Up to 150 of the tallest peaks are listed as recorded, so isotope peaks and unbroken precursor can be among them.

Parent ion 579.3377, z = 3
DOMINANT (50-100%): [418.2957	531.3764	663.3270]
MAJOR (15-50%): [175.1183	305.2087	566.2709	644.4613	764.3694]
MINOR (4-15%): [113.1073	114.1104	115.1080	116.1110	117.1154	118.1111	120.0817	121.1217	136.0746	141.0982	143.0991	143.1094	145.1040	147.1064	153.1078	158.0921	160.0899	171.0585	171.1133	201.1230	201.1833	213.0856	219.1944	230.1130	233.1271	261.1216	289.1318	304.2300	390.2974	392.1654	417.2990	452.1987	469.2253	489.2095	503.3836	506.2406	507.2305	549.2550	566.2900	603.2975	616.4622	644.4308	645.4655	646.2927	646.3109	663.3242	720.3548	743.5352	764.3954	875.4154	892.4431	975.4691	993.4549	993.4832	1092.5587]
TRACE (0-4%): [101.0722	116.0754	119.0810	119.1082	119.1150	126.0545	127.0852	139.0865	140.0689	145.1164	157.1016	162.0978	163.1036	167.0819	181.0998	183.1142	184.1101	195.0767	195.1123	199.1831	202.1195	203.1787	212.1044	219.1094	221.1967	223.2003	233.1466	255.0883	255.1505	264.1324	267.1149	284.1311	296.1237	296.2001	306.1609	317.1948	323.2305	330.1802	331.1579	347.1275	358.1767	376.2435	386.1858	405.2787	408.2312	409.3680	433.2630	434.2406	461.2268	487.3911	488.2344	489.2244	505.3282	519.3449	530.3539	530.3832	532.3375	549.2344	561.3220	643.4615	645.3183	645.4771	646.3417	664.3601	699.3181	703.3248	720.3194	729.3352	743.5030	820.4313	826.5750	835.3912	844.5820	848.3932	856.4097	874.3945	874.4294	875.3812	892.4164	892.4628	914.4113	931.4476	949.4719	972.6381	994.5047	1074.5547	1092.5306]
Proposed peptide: [iTRAQ8plex]-ILIVTQTPPYMR
Assignment confidence: 0.99
PTMs: an iTRAQ 8-plex tag on the N-terminus | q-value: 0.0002 | Protein match: La-related protein 1 (Larp1, Q6ZQ58) | Protein's organism: Mus musculus
Peak labels:
  101.0722 imm. Q
  113.1073 reporter
  114.1104 reporter
  115.1080 reporter
  116.1110 reporter
  117.1154 reporter
  118.1111 reporter
  119.1082 reporter
  119.1150 reporter
  121.1217 reporter
  136.0746 imm. Y
  158.0921 y1-NH3
  175.1183 y1
  183.1142 internal VT-H2O
  195.1123 internal PP
  201.1230 internal VT
  202.1195 internal TQ-CO
  212.1044 internal TQ-H2O
  230.1130 internal TQ
  233.1271 internal PY-CO
  261.1216 internal PY
  289.1318 y2-NH3
  306.1609 y2
  331.1579 internal TQT
  358.1767 internal PPY
  390.2974 a1
  392.1654 internal PYM
  418.2957 b1
  452.1987 y3-NH3
  469.2253 y3
  488.2344 y8-H2O 2+
  503.3836 a2
  531.3764 b2
  549.2550 y4-NH3
  566.2709 y4
  616.4622 a3
  644.4613 b3
  645.4655 b3 isotope
  646.2927 y5-NH3
  663.3270 y5
  743.5352 b4
  764.3694 y6
  826.5750 b5-H2O
  844.5820 b5
  874.4294 y7-H2O
  875.4154 y7-NH3
  892.4431 y7
  972.6381 b6
  975.4691 y8-H2O
  993.4832 y8
  1074.5547 y9-H2O
  1092.5587 y9

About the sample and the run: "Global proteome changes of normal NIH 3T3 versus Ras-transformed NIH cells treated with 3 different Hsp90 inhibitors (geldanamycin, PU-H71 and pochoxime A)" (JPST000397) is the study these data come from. The material is from Mus musculus. Sample details: material: cultured fibroblast cells; time: 24 h treatment; medium: DMEM with 10% fetal bovine serum; mixed in run: normal NIH-3T3 and Ras-transformed NIH-3T3 cells treated with vehicle (DMSO), geldanamycin, PU-H71 or pochoxime A. The digest was prepared with trypsin. These spectra were measured on TripleTOF 5600.